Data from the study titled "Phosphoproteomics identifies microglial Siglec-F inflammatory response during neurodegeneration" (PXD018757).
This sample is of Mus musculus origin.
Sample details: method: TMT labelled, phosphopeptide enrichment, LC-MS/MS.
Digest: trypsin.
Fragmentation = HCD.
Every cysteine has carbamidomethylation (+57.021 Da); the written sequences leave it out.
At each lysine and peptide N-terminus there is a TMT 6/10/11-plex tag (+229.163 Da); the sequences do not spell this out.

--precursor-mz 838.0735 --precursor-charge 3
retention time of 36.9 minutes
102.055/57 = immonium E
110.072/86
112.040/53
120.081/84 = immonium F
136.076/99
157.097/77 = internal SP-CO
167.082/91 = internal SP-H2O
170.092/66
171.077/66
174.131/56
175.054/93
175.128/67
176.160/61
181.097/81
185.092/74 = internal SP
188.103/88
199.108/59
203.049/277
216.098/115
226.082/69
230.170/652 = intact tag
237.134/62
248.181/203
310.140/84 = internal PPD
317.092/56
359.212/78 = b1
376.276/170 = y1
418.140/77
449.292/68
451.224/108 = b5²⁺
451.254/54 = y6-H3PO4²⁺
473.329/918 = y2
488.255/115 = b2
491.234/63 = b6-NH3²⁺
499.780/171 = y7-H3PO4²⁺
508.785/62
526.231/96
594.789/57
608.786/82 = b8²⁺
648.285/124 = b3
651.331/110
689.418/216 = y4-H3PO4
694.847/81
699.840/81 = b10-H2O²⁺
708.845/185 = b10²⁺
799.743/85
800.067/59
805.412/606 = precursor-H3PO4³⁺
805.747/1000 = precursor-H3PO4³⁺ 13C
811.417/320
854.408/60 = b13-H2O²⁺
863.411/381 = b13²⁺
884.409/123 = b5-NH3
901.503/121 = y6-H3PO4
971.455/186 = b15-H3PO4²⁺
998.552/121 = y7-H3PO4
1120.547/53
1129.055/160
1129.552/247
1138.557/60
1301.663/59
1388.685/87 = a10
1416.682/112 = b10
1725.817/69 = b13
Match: EECPRPMSISPPDFS(ph)PK (confidence 0.99)
Error: +1.7 ppm
Bonds covered: 9 of 16
From protein: Microtubule-associated protein 1B (Map1b, P14873)
Residues: 1607-1623